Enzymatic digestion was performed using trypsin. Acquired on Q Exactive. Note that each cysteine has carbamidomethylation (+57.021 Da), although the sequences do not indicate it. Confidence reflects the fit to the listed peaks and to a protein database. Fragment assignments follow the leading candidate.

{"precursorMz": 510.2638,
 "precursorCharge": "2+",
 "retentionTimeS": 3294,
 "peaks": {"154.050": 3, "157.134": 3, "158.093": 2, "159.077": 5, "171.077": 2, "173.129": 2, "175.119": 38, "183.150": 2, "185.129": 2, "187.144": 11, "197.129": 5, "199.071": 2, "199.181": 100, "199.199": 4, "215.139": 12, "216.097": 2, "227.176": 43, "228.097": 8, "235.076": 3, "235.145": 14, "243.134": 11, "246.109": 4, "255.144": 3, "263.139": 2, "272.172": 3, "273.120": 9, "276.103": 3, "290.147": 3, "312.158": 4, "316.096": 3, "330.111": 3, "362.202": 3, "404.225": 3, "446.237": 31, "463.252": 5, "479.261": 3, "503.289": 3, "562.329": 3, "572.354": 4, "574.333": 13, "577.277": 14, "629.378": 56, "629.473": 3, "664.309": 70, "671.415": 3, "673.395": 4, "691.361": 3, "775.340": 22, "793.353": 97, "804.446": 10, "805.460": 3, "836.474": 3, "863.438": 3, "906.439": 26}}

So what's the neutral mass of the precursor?
With 1.00728 as the proton mass, (m/z − 1.00728) × 2 = 1018.513 Da.

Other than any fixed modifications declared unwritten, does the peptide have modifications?
The answer is no.

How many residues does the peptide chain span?
It has 9 residues.

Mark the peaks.
175.12 is y1 +R; 290.15 is y2 +D; 446.24 is y4 +GV; 577.28 is y5 +M; 664.31 is y6 +S; 793.35 is y7 +E; 906.44 is y8 +L; 227.18 is b2 +LL; 158.09 is y1-NH3; 273.12 is y2-NH3; 775.34 is y7-H2O; 199.18 is a2; 215.14 is int LE-CO; 243.13 is int LE; 276.10 is int SMG

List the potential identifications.
* LLESMGVDR 0.99